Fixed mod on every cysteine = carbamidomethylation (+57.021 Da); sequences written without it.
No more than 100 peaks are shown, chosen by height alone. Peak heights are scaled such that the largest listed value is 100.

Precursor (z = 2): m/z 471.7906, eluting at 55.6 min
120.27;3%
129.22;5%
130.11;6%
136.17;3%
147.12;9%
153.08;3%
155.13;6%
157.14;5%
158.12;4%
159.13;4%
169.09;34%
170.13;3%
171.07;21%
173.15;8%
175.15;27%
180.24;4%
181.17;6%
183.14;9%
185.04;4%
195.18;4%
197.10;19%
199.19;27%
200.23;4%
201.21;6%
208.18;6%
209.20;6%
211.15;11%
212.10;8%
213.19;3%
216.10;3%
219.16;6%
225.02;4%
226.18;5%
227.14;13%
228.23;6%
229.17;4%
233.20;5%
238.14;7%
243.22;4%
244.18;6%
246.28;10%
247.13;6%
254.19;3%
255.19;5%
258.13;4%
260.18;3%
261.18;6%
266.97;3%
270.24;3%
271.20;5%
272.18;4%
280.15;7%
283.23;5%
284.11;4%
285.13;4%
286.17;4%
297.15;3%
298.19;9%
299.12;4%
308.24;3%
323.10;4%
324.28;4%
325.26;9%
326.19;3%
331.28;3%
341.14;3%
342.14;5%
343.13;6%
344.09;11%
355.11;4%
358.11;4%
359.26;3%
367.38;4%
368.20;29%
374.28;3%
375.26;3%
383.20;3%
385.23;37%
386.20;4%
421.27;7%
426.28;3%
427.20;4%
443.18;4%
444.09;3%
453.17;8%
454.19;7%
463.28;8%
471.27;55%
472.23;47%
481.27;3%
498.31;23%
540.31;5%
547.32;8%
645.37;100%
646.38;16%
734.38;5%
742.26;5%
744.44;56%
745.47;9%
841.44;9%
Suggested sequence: TPVFIPLR
Assignment confidence: 99%
Modified residues: none
Molecular formula: C46H75N11O10
Calculated mass: 941.5698 Da
Matched intensity: 42%
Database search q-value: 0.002
Species: Homo sapiens
Specificity: one end was not made by the enzyme
Residues the ladder does not order: P6-L7
Annotation:
ion	m/z
a2	171.07
y1	175.15
b2-H2O	181.17
b2	199.19
y2-NH3	271.20
b3-H2O	280.15
b3	298.19
y3-NH3	368.20
y3	385.23
y3+i	386.20
b4-H2O	427.20
y4-NH3	481.27
y4	498.31
b5-H2O	540.31
y5	645.37
y5+i	646.38
y6	744.44
y6+i	745.47
y7	841.44

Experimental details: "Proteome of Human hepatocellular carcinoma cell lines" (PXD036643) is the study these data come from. Taxonomy: Homo sapiens. Cells lysed in T-PER with sonication, FASP trypsin digestion, high-pH reversed-phase tip fractionation into six fractions; nanoLC C18 80-min gradient on Orbitrap Fusion Lumos, DDA with HCD and ion-trap MS2. The sample: run type: fraction series; strain: HCCLM3; material: cultured cells; health: hepatocellular carcinoma; medium: DMEM with 10% fetal bovine serum; extract: whole-cell lysate tryptic peptides, high-pH reversed-phase fractionated; fraction: 6. Digestion: trypsin. Precursors were fragmented using HCD. The fragment scans are low resolution (about ±0.5 m/z).